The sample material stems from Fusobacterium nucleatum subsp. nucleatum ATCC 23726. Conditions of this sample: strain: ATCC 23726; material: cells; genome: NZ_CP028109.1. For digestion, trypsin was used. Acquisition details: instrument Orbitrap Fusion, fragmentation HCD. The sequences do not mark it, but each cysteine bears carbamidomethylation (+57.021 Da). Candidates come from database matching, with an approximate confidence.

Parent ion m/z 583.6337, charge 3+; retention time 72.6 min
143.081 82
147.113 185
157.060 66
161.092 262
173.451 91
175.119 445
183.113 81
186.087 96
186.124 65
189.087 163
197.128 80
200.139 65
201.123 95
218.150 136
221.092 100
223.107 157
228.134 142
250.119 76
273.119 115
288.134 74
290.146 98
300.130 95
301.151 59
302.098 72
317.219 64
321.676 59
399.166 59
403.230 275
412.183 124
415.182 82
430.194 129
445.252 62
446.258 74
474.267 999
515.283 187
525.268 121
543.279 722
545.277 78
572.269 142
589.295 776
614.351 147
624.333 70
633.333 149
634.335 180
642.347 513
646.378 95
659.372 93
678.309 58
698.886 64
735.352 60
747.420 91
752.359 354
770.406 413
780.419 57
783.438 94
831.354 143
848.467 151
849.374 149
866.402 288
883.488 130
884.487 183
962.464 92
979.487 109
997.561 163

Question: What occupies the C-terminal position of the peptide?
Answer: Arginine, i.e. R.

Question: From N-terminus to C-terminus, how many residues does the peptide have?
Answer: 15 residues.

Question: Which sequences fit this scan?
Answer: KGDEIVQLNYN[+0.9840]AIDR [99%]

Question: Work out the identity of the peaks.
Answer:
mz,ion
175.119,y(1)
186.124,b(2)
200.139,int VQ-CO
228.134,int VQ
273.119,y(2)-NH3
290.146,y(2)
301.151,b(3)
302.098,int GDE
321.676,b(6)^2+
403.230,y(3)
412.183,b(4)-H2O
415.182,int GDEI
430.194,b(4)
474.267,y(4)
515.283,a(5)
525.268,b(5)-H2O
543.279,b(5)
572.269,y(5)-NH3
589.295,y(5)
614.351,a(6)
624.333,b(6)-H2O
642.347,b(6)
752.359,y(6)
770.406,b(7)
849.374,y(7)-NH3
866.402,y(7)
883.488,b(8)
962.464,y(8)-NH3
979.487,y(8)

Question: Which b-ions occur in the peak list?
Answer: b2, b3, b4, b5, b6, b7 and b8.

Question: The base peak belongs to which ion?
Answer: The peak at m/z 474.267 belongs to y(4), i.e. the last 4 residues (AIDR), charge 1+.